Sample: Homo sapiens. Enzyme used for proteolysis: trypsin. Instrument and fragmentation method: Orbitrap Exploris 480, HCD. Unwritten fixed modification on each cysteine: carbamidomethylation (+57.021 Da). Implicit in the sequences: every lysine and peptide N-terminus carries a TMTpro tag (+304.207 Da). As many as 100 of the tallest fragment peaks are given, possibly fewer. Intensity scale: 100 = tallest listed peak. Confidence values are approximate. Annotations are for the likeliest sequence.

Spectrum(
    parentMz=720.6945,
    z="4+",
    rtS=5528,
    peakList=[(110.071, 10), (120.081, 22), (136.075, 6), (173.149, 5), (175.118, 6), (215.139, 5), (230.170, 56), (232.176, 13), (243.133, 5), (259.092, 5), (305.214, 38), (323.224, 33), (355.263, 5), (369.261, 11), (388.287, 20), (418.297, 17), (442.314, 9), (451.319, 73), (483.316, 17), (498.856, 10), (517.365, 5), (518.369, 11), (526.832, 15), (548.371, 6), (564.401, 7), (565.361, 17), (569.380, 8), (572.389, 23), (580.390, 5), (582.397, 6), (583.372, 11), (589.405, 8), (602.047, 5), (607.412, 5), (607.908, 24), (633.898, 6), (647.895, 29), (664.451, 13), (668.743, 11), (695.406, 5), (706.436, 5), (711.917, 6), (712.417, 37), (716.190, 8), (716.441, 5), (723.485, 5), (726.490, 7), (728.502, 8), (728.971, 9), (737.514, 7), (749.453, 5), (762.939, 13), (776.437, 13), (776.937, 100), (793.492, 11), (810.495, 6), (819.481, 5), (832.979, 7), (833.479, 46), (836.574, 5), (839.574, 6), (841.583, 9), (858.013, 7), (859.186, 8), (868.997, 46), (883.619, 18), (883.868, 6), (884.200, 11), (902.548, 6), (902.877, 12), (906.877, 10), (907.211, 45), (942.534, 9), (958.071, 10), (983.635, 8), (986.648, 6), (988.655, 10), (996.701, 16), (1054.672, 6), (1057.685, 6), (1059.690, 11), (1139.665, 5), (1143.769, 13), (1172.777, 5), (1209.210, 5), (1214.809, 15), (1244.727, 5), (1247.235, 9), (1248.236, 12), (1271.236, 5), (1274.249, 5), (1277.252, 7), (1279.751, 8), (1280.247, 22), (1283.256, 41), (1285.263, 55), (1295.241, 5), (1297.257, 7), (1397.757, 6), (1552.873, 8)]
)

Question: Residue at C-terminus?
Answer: Lysine, written K.

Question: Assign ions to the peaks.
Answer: 451.319 y1 +K, 883.619 y2 +K, 442.314 y2++, 996.701 y3 +L, 498.856 y3++, 1143.769 y4 +F, 572.389 y4++, 1214.809 y5 +A, 607.908 y5++, 664.451 y6++ +I, 728.971 y7++ +E, 793.492 y8++ +E, 858.013 y9++ +Q[Deamidated], 958.071 y11++ +SL, 737.514 b1 +K, 369.261 b1++, 483.316 b3++ +VE, 526.832 b4++ +S, 583.372 b5++ +L, 647.895 b6++ +Q[Deamidated], 712.417 b7++ +E, 1552.873 b8 +E, 776.937 b8++, 833.479 b9++ +I, 868.997 b10++ +A, 942.534 b11++ +F, 716.190 precursor-H2O++++, 716.441 precursor-NH3++++, 215.139 int LQ[Deamidated]-CO, 243.133 int LQ[Deamidated], 259.092 int Q[Deamidated]E, 120.081 immonium F, 305.214 whole tag

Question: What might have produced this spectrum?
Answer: KVESLQ[Deamidated]EEIAFLKK
Confidence in the match: 0.99